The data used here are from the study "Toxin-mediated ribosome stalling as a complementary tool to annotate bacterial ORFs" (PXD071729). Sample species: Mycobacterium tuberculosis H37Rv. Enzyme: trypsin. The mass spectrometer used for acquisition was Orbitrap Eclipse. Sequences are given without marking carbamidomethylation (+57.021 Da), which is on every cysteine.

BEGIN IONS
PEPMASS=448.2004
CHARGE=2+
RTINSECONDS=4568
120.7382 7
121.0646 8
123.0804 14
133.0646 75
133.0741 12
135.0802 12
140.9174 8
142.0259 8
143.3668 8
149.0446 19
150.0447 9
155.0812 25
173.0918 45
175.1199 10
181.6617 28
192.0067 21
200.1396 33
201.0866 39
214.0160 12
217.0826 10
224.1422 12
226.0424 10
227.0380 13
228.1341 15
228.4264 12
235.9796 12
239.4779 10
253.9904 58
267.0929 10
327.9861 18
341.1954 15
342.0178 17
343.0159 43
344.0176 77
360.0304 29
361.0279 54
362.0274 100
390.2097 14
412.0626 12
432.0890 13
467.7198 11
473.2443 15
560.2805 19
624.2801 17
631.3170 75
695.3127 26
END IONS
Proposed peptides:
#1 AEASM[Oxidation]SQR: 90%
PTMs: oxidation on M5; Chemical formula: C33H58N12O15S; Calculated mass: 894.3865 Da; Error: -0.3 ppm
Ion assignments: y1 175.12; y3 390.21; y5 624.28; y6 695.31; b2 201.09; y4-CH4SO 473.24; y5-CH4SO 560.28; y6-CH4SO 631.32; a2 173.09